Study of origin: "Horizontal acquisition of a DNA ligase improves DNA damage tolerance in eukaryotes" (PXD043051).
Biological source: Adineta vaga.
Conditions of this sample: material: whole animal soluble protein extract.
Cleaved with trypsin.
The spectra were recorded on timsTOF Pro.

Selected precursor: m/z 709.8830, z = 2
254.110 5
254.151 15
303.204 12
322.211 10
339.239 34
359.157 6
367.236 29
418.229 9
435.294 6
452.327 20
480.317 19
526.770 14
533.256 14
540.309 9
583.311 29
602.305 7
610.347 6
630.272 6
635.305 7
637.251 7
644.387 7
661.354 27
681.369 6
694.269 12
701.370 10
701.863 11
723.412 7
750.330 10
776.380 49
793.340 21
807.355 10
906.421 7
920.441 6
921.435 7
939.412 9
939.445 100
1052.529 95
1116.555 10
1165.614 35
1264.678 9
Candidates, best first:
* GPVIIYDKDN(deam)GVK (confidence 0.99)
Modified residues: deamidation on N10; Theoretical neutral mass: 1417.7453 Da; Error: +4.3 ppm; Share of listed intensity explained: 77%; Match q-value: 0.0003; Precursor neutral mass: 1417.751 Da
Fragment assignments:
y3 +GVK	303.204
y4 +N(deam)	418.229
y5 +D	533.256
y6 +K	661.354
y7 +D	776.380
y8 +Y	939.445
y9 +I	1052.529
y9^2	526.770
y10 +I	1165.614
y10^2	583.311
y11 +V	1264.678
y12^2 +P	681.369
b3 +GPV	254.151
b4 +I	367.236
b5 +I	480.317
b10	1116.555
y8-H2O	921.435
a4	339.239
a5	452.327
precursor-NH3^2	701.370
internal DKD	359.157